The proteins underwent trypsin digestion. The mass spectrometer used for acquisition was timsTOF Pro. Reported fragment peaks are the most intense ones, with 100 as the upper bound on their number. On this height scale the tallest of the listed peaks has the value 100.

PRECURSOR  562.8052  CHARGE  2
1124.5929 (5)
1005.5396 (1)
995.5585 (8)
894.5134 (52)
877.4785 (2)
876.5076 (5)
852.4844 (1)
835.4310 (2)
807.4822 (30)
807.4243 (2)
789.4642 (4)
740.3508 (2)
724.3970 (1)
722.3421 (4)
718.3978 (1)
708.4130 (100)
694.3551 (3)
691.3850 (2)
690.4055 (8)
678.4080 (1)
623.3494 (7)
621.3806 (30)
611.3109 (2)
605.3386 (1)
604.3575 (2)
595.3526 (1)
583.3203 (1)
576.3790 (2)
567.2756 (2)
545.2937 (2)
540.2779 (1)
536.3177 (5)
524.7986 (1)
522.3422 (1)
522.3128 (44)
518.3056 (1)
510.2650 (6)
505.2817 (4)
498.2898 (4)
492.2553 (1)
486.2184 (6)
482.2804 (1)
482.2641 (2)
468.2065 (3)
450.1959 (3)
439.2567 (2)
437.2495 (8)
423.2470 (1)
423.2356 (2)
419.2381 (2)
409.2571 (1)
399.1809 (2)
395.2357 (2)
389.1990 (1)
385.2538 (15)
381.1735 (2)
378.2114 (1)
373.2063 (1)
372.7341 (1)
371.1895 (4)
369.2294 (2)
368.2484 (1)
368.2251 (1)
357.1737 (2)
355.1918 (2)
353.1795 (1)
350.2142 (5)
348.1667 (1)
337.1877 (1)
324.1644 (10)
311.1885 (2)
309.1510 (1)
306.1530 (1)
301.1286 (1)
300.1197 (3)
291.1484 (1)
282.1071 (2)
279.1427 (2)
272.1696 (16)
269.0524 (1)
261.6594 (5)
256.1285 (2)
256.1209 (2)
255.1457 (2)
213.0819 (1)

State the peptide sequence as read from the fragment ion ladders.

The neutral mass is 1123.596 Da for the 2+ precursor at m/z 562.8052.

The y ladder begins at 19.018 (water plus a proton) and is read from the C-terminus:
y2 272.1696: +253.1518 = a gap that may be P + R (this step gives no order)
y3 385.2538: +113.0842 = L/I
y4 522.3128: +137.0590 = H
y5 621.3806: +99.0678 = V
y6 708.4130: +87.0324 = S
y7 807.4822: +99.0692 = V
y8 894.5134: +87.0312 = S
y9 995.5585: +101.0451 = T
Going from the last y ion to the whole peptide (MH+): 129.04 = E

Reading, N- to C-terminus: ETSVSVHL[253.1518] (unresolved stretches are given as masses). Leu and Ile weigh the same, so both are written L.

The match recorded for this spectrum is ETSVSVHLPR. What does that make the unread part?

The gap of 253.1518 is PR, calculated 253.154.
The peptide's calculated mass is 1123.599 Da.

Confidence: confident, 99%
Interpreted peaks: 272.1696 (y2), 385.2538 (y3), 522.3128 (y4), 621.3806 (y5), 708.4130 (y6), 807.4822 (y7), 894.5134 (y8), 995.5585 (y9), 740.3508 (b7), 255.1457 (y2-NH3), 368.2251 (y3-NH3), 505.2817 (y4-NH3), 604.3575 (y5-NH3), 690.4055 (y6-H2O), 691.3850 (y6-NH3), 789.4642 (y7-H2O), 395.2357 (y7-H2O^2+), 876.5076 (y8-H2O), 877.4785 (y8-NH3), 300.1197 (b3-H2O), 486.2184 (b5-H2O), 722.3421 (b7-H2O), 835.4310 (b8-H2O), 306.1530 (int SVH-H2O), 324.1644 (int SVH), 373.2063 (int SVSV), 423.2356 (int VSVH), 437.2495 (int SVHL)